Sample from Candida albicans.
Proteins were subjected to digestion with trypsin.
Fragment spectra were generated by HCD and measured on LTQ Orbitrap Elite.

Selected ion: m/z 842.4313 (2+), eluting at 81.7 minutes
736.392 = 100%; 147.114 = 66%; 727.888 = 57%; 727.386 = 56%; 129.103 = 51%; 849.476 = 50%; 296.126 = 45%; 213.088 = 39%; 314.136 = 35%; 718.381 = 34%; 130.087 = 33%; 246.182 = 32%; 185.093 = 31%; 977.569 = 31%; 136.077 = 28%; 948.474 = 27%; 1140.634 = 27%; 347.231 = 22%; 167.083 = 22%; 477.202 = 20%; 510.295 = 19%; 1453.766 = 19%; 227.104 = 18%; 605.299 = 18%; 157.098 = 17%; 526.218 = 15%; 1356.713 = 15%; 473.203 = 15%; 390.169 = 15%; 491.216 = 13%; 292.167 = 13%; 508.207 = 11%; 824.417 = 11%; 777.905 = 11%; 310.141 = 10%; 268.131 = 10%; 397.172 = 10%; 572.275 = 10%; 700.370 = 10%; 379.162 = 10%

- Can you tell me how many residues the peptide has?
  Residues: 14.

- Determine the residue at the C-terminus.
  Residue: lysine (K).

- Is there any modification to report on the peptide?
  Yes: acetylation on the N-terminus.

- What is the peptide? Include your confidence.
  [+42.0106]-STPSEYKLPEYTVK (confidence 99%)

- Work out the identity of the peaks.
  * 129.103 = y1-H2O
* 130.087 = y1-NH3
* 136.077 = Y immonium
* 147.114 = y1
* 157.098 = int PS-CO
* 167.083 = int PS-H2O
* 185.093 = int PS
* 213.088 = b2-H2O
* 227.104 = int PE
* 246.182 = y2
* 292.167 = int YK
* 296.126 = int PSE-H2O
* 310.141 = b3-H2O
* 314.136 = int PSE
* 347.231 = y3
* 390.169 = int PEY
* 397.172 = b4-H2O
* 477.202 = int PSEY
* 491.216 = int PEYT
* 510.295 = y4
* 526.218 = b5-H2O
* 605.299 = int PSEYK
* 718.381 = y6-H2O
* 727.386 = y12^2
* 727.888 = y12^2 iso1
* 736.392 = y6
* 777.905 = y13^2
* 849.476 = y7
* 948.474 = b8
* 977.569 = y8
* 1140.634 = y9
* 1356.713 = y11
* 1453.766 = y12

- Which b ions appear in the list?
  b8.

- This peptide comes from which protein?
  Mitochondrial thiamine pyrophosphate carrier 1 (MIR1, Q5AP79), residues 2 to 15.

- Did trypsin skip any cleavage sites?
  The chain stayed uncut after K7, which makes 1.

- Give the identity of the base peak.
  m/z 736.392 is assigned as y6, that is, the last 6 residues (PEYTVK), charge 1+.